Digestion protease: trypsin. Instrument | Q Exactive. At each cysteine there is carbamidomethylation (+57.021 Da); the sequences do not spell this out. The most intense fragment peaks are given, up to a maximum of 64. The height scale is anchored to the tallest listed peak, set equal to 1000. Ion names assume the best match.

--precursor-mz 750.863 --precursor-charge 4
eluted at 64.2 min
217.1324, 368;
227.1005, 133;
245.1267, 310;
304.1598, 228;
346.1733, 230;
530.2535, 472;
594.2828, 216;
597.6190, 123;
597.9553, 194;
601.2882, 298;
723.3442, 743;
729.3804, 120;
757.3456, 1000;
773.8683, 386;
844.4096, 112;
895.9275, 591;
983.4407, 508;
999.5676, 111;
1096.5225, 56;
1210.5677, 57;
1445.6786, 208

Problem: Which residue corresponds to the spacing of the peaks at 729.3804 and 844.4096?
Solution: The step is 115.0292; aspartate (D) has residue mass 115.0269 and matches it.

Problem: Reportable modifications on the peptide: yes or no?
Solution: Modifications to report: none.

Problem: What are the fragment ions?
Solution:
ion	m/z
y2+	304.1598
y4+	530.2535
y5+	601.2882
y6+	729.3804
y7+	844.4096
y12+	1445.6786
y12++	723.3442
y13++	773.8683
y15++	895.9275
y15+++	597.6190
b5+	594.2828
b6+	757.3456
b8+	983.4407
b9+	1096.5225
b10+	1210.5677
int. PF-CO	217.1324
int. PE	227.1005
int. PF	245.1267
int. PFT	346.1733
y15+++ isotope	597.9553

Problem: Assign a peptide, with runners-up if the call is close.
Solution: VLHDEYPELNPFTPFDEIDKAPEER
Chance of being right: 99%

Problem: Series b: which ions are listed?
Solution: b5, b6, b8, b9 and b10.

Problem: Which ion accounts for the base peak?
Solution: You are looking at b6+ at m/z 757.3456, which corresponds to the first 6 residues (VLHDEY), charge 1+.

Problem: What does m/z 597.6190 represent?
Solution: That peak, m/z 597.6190, is y15+++: the last 15 residues (PFTPFDEIDKAPEER), charge 3+.